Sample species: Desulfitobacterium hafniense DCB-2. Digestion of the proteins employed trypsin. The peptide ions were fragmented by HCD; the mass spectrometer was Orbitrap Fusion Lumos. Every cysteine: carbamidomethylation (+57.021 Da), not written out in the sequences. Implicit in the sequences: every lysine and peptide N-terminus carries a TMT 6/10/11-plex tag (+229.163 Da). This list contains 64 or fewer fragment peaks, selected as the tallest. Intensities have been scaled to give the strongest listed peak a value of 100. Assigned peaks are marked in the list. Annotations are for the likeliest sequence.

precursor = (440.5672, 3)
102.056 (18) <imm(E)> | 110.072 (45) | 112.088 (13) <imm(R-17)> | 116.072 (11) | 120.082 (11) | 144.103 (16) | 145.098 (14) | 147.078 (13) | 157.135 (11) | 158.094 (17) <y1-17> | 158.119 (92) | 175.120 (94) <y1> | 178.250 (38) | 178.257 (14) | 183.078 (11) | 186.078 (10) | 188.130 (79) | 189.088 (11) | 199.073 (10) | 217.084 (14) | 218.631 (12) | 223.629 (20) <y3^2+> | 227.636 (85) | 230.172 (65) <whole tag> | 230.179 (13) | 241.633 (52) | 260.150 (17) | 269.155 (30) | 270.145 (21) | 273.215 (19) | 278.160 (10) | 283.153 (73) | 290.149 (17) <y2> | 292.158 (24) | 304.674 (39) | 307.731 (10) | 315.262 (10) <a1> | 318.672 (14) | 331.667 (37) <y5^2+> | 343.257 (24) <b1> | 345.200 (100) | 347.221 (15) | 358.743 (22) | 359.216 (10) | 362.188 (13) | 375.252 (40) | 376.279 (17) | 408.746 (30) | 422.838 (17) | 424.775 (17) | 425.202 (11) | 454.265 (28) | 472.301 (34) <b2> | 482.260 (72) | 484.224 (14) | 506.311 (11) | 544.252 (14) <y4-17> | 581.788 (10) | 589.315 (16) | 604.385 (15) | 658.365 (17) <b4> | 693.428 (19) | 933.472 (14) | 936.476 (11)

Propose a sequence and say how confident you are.
1) IEADTDRDR | 0.99